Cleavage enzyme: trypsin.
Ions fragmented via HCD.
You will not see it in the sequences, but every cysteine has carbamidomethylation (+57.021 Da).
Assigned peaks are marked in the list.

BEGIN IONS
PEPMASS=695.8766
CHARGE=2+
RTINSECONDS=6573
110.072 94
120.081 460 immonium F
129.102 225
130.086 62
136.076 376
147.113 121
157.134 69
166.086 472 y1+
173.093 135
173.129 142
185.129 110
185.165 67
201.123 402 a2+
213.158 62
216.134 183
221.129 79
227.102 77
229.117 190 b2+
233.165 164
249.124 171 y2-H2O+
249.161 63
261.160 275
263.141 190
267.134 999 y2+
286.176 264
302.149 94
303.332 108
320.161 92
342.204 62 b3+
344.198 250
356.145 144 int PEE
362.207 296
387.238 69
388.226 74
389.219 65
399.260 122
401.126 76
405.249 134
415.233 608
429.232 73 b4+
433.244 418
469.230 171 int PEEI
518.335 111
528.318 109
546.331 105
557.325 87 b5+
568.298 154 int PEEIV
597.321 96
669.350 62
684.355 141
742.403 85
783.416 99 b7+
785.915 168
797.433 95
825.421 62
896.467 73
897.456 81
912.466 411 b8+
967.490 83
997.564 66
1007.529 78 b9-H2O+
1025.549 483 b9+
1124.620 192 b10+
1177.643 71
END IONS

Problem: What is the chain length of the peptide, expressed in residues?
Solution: The peptide has 12 residues.

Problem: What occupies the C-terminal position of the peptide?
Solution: Phenylalanine, symbol F.

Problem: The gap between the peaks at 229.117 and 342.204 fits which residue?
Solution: The separation is 113.087, consistent with leucine or isoleucine (L/I) at residue mass 113.084.

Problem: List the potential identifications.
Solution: LDISKPEEIVTF
Posterior probability: 99%

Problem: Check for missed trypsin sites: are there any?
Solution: Missed sites: 0.